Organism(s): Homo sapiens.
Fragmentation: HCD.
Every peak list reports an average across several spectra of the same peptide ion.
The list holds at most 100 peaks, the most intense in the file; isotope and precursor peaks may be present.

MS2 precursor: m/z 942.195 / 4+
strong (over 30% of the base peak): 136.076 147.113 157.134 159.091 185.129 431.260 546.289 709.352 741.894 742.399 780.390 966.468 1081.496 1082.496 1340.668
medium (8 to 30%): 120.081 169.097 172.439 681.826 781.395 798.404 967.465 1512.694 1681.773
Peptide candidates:
- ALASVSGTEYQVGPTC(cam)TTVYPASGSSIDWAYDNGIK (90%)
Molecular formula: C165H249N41O58S; Intensity explained: 81%; Bond coverage: 9 of 35; Taxon: Homo sapiens; Residues the ladder does not order: A1-L2, A3-A22, S23-I27, N33-I35
Fragment matches: 136.076: Imm-Y, 147.113: y1+, 157.134: a2+, 159.091: Imm-W, 169.097: int(PA), 185.129: b2+, 431.260: y4+, 546.289: y5+, 709.352: y6+, 780.390: y7+, 781.395: y7+ isotope, 798.404: b9-H2O+, 966.468: y8+, 967.465: y8+ isotope, 1081.496: y9+, 1082.496: y9+ isotope, 1512.694: y14+